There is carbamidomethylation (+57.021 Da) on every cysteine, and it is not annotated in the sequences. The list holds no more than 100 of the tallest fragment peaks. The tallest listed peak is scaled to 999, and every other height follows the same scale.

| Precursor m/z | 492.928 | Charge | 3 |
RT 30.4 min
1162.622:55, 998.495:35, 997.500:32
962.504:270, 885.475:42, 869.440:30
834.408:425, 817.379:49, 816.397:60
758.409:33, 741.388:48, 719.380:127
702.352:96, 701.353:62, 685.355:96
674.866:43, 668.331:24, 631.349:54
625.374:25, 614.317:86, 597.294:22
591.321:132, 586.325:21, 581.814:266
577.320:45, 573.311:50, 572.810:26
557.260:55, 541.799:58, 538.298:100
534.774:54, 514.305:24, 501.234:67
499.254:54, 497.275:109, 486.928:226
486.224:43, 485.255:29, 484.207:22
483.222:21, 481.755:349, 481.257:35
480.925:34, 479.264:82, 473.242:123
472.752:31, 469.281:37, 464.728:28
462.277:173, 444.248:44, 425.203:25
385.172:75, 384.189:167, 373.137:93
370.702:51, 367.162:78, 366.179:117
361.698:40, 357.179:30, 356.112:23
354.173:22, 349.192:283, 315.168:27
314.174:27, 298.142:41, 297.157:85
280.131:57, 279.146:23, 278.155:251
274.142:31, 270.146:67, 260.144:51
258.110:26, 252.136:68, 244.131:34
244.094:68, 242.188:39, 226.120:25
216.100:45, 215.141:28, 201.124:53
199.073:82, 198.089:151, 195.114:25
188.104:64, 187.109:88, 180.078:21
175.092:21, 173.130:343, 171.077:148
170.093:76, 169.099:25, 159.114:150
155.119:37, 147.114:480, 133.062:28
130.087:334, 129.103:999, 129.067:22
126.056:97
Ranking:
1) QSVSIKDQEIAMK (confident, 99%)
Modified residues: none
Elemental formula: C62H109N17O22S
Theoretical neutral mass: 1475.7654 Da
Share of listed intensity explained: 79%
Bonds covered: 12 of 12
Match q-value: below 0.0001
Peaks accounted for:
- y1-H2O, 129.103
- y1-NH3, 130.087
- y1, 147.114
- SV-CO internal, 159.114
- SV-H2O internal, 169.099
- SI-CO internal, 173.130
- SV internal, 187.109
- a2, 188.104
- b2-H2O, 198.089
- b2-NH3, 199.073
- SI internal, 201.124
- b2, 216.100
- IK internal, 242.188
- DQ internal, 244.094
- KD internal, 244.131
- QE internal, 258.110
- y2-H2O, 260.144
- SVS internal, 274.142
- y2, 278.155
- b3-H2O, 297.157
- b3-NH3, 298.142
- EIA internal, 314.174
- b3, 315.168
- y3, 349.192
- b7-H2O^2, 370.702
- DQE internal, 373.137
- b4-H2O, 384.189
- b4-NH3, 385.172
- SIKD internal, 444.248
- y4, 462.277
- y8-H2O^2, 472.752
- y8-NH3^2, 473.242
- y8^2, 481.755
- DQEI internal, 486.224
- prec-H2O^3, 486.928
- b5-H2O, 497.275
- b9-H2O^2, 499.254
- KDQE internal, 501.234
- y9^2, 538.298
- y10-H2O^2, 572.810
- y5-H2O, 573.311
- y10^2, 581.814
- y5, 591.321
- b6-H2O, 625.374
- y11^2, 631.349
- y12^2, 674.866
- y6-NH3, 702.352
- y6, 719.380
- b7-NH3, 741.388
- b7, 758.409
- y7-H2O, 816.397
- y7-NH3, 817.379
- y7, 834.408
- b8-NH3, 869.440
- y8, 962.504
- b9-H2O, 997.500
- b9-H2O+i, 998.495
- y10, 1162.622

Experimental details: Digestion protease: trypsin. MS2 spectra: HCD, acquired on Orbitrap Exploris 480.